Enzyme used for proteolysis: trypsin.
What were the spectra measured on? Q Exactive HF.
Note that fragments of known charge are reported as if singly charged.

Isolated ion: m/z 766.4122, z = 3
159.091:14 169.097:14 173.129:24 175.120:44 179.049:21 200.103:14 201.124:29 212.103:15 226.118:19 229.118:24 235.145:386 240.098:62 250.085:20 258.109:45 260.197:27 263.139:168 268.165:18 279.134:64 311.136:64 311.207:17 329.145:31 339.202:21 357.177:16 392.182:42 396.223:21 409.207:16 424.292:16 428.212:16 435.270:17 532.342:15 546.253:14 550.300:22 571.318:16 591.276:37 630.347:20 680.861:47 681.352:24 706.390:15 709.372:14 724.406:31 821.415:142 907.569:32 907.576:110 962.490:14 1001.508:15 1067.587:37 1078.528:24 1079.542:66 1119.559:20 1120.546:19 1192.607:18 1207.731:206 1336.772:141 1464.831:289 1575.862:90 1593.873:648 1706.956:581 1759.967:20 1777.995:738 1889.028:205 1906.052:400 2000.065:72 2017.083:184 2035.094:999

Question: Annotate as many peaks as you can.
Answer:
2035.094	y19
1777.995	y17
1593.873	y15
1706.956	y16
1906.052	y18
235.145	a2
1464.831	y14
1207.731	y12
1889.028	y18-NH3
2017.083	y19-H2O
263.139	b2
1336.772	y13
1575.862	y15-H2O
311.136	internal EQA-H2O
240.098	internal EQ-H2O
258.109	internal EQ
175.120	y1
392.182	b3
1067.587	y20²⁺
591.276	b5
907.569	y9
329.145	internal EQA
724.406	y14-NH3²⁺
201.124	internal VE-CO
229.118	internal VE
268.165	internal PGL
428.212	internal VEQA
357.177	internal VEQ
532.342	y10²⁺
200.103	internal QA

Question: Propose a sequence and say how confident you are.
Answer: YVEQAIEQEGSRPPGLLVVGR
P(correct): 99%
Runners-up: none

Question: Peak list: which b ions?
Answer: b2, b3 and b5.

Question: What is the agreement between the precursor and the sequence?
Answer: The m/z calculates to 766.4131, so the error is -1.2 ppm.